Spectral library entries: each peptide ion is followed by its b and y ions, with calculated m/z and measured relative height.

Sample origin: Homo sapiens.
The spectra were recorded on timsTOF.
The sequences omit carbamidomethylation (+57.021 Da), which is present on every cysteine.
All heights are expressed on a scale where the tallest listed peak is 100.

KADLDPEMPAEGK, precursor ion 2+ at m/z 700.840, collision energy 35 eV
315.166 [37] b3, 404.214 [7] y4, 501.267 [46] y5, 543.277 [36] b5
632.307 [100] y6, 769.373 [39] b7, 858.403 [37] y8, 900.413 [30] b8
973.430 [40] y9, 1068.503 [35] b10, 1254.567 [52] b12, 1272.578 [31] y12

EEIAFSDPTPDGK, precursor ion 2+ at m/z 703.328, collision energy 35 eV
416.214 [36] y4, 590.282 [52] b5, 614.314 [100] y6, 816.373 [44] y8
963.442 [20] y9, 1034.479 [61] y10

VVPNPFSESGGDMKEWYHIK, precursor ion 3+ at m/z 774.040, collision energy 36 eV
397.256 [69] y3, 567.792 [44] y8^2, 725.843 [64] y12^2, 746.398 [37] y5
790.364 [50] y13^2, 833.880 [59] y14^2, 875.441 [24] y6, 955.941 [100] y16^2
957.468 [72] b9, 1012.962 [52] y17^2, 1061.489 [72] y18^2

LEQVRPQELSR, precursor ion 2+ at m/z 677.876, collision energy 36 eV
371.193 [67] b3, 470.261 [25] b4, 626.362 [100] b5, 729.389 [63] y6
851.473 [43] b7, 980.516 [9] b8, 1112.617 [54] y9

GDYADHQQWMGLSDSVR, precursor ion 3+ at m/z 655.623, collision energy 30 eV
336.119 [9] b3, 367.196 [79] y7^2, 476.246 [19] y4, 551.223 [53] b9^2
563.278 [58] y5, 645.254 [100] b11^2, 722.344 [100] y12^2, 733.384 [41] y7
779.857 [69] y13^2, 815.376 [94] y14^2, 864.424 [10] y8, 896.907 [86] y15^2
915.359 [43] b8, 1050.504 [68] y9, 1101.438 [25] b9